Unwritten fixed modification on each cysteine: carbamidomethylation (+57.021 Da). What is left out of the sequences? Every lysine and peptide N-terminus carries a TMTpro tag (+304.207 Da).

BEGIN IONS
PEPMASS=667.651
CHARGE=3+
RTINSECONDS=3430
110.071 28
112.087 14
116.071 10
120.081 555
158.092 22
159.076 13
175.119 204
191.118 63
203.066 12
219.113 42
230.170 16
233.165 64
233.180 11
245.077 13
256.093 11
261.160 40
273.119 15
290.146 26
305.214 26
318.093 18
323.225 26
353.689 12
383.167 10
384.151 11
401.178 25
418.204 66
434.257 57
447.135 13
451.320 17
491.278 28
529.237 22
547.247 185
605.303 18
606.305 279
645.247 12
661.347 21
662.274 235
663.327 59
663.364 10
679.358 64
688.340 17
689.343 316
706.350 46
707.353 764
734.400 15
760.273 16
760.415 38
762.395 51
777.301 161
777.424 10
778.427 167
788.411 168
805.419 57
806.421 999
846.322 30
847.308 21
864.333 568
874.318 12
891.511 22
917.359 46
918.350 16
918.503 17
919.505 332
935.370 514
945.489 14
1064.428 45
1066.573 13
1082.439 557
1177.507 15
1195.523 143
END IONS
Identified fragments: {"175.119": "y1", "290.146": "y2", "418.204": "y3", "547.247": "y4", "662.274": "y5", "777.301": "y6", "864.333": "y7", "935.370": "y8", "1082.439": "y9", "1195.523": "y10", "434.257": "b1", "491.278": "b2", "606.305": "b3", "707.353": "b4", "806.421": "b5", "919.505": "b6", "1066.573": "b7", "158.092": "y1-NH3", "273.119": "y2-NH3", "401.178": "y3-NH3", "529.237": "y4-H2O", "645.247": "y5-NH3", "760.273": "y6-NH3", "846.322": "y7-H2O", "847.308": "y7-NH3", "917.359": "y8-H2O", "918.350": "y8-NH3", "1064.428": "y9-H2O", "1177.507": "y10-H2O", "689.343": "b4-H2O", "788.411": "b5-H2O", "679.358": "a4", "778.427": "a5", "891.511": "a6", "159.076": "internal AS", "191.118": "internal FA-CO", "203.066": "internal SD", "219.113": "internal FA", "233.165": "internal IF-CO", "245.077": "internal DE", "261.160": "internal IF", "318.093": "internal SDD", "447.135": "internal SDDE", "112.087": "immonium R-NH3", "120.081": "immonium F", "305.214": "whole tag"}
Ranked matches:
1) EGDTVIFASDDEQDR | 0.99
Modifications: only the fixed ones
Chemical formula: C77[13C]7H130N20[15N]2O34
Calculated mass: 1999.9295 Da
Bonds covered: 14 of 14

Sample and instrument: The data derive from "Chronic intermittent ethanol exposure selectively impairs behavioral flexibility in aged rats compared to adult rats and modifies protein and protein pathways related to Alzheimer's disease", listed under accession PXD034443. The sample derives from Rattus norvegicus. Conditions of this sample: material: hippocampus; time: aged (70 weeks old at start); tmt mix: ethanol gavage and water gavage rats; fraction: 2. The digestion used trypsin. Note that the instrument was Q Exactive HF.